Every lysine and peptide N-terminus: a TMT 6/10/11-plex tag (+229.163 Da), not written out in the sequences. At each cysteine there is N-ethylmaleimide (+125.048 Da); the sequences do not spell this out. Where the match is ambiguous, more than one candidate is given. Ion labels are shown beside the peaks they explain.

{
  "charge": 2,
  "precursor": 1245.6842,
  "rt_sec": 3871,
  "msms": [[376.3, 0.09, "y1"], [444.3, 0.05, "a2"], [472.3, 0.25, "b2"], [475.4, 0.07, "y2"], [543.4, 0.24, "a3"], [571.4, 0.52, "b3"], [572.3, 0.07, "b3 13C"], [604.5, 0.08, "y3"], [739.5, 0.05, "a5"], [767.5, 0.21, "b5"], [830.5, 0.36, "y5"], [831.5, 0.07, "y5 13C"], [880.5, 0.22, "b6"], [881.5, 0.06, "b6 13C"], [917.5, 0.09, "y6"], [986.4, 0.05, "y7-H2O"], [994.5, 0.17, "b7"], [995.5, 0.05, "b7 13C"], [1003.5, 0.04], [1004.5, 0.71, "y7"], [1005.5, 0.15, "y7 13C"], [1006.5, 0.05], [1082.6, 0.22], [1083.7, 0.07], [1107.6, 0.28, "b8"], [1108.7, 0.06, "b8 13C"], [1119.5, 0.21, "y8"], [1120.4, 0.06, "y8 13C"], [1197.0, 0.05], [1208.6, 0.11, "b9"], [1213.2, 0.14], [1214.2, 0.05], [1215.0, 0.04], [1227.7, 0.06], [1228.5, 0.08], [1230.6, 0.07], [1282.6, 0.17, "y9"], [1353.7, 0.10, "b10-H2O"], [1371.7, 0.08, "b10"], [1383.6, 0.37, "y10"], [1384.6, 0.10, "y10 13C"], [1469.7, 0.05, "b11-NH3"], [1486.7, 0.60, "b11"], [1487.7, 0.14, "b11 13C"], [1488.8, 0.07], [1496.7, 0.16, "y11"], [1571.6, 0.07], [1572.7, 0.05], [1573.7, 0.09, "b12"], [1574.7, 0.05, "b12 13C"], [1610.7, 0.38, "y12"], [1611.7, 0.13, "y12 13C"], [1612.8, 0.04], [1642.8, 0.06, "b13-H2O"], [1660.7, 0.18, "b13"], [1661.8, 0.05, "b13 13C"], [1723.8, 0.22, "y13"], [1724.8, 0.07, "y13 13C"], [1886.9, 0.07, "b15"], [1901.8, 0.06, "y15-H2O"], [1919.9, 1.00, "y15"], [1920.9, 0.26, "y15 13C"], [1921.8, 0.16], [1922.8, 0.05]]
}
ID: QNVPVINITYDSSPEEVK, probability 99%
Calculated mass: 2489.3419 Da; Share of listed intensity explained: 87%; Organism: Mus musculus; Neutral mass: 2489.354 Da

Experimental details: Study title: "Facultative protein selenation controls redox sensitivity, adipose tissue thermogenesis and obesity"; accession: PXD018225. Taxon: Mus musculus. For digestion, trypsin was used. Mass spectrometer LTQ Orbitrap Velos, fragmentation CID. Fragment tolerance: 0.5 m/z.